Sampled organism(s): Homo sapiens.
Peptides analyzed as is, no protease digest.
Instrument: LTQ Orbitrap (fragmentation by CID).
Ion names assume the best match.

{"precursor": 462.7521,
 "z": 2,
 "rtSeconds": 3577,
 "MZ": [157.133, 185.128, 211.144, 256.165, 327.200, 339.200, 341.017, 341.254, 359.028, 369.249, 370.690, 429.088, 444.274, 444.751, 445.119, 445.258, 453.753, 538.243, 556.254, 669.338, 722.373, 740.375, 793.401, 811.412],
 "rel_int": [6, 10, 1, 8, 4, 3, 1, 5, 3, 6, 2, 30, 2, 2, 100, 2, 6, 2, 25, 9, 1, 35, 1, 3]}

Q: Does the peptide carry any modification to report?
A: None to report.

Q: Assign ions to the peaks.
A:
mz,ion
556.254,y5
669.338,y6 +L
740.375,y7 +A
370.690,y7++
811.412,y8 +A
185.128,b2 +LA
256.165,b3 +A
369.249,b4 +L
793.401,b8
538.243,y5-H2O
157.133,a2
341.254,a4
211.144,internal-LP

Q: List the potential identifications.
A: LAALPHSCL
How sure: almost certain
Other candidates: none in contention

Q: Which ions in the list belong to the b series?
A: b2, b3, b4 and b8.

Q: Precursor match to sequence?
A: Referenced to the computed m/z of 462.7522, the error is -0.2 ppm.